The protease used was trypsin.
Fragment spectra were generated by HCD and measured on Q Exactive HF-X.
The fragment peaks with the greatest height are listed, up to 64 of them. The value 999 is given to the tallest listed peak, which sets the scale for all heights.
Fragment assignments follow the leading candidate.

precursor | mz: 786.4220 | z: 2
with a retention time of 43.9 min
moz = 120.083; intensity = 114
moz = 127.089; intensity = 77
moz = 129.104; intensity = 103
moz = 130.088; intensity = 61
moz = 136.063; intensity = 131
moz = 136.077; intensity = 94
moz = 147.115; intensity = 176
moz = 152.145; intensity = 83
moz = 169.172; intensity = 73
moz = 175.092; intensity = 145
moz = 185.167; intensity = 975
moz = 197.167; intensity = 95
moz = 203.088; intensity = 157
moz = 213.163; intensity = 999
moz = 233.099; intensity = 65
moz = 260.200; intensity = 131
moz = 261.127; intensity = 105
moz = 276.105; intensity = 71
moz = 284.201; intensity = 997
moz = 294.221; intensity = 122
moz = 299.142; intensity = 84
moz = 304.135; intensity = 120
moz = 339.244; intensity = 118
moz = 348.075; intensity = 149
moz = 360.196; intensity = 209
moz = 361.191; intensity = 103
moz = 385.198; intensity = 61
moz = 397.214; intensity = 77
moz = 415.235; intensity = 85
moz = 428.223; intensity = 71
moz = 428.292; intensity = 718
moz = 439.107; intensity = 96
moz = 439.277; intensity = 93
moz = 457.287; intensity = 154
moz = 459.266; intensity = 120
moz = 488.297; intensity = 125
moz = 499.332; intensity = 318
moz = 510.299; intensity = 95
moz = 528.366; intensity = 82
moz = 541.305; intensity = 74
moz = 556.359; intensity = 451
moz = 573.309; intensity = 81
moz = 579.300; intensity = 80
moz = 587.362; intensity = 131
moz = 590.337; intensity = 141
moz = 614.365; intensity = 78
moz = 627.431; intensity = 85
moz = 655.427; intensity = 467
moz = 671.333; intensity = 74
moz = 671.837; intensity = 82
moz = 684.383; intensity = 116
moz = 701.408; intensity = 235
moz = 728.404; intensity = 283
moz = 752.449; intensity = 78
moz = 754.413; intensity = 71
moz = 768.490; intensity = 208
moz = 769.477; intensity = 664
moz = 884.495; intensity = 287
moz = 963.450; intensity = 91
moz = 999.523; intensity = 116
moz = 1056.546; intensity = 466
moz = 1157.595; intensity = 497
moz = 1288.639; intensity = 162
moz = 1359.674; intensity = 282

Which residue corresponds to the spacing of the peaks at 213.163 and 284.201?
Gap of 71.038 observed, consistent with residue mass 71.037 for alanine (A).

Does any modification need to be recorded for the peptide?
No modifications to list.

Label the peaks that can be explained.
{"147.115": "y1 +K", "260.200": "y2 +L", "428.292": "y4 +PA", "499.332": "y5 +A", "614.365": "y6 +D", "728.404": "y7 +N", "884.495": "y9 +GV", "999.523": "y10 +D", "1056.546": "y11 +G", "1157.595": "y12 +T", "579.300": "y12^2+", "1288.639": "y13 +M", "1359.674": "y14 +A", "213.163": "b2 +IV", "284.201": "b3 +A", "573.309": "b6 +MTG", "129.104": "y1-18", "130.088": "y1-17", "671.333": "y14-18^2+", "185.167": "a2", "175.092": "int AM-28", "203.088": "int AM", "233.099": "int MT", "304.135": "int AMT", "671.837": "y14-18^2+ iso1"}

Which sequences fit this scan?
{"IVAMTGDGVNDAPALK": "almost certain, 99%"}

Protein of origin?
P-type Ca(2+) transporter (RAK27_10050, A0AAW9K9P9, Carnobacterium maltaromaticum), residues 614 to 629; it is shared, with other genes numbering 2.

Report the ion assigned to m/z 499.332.
m/z 499.332 is y5: the last 5 residues (APALK), charge 1+.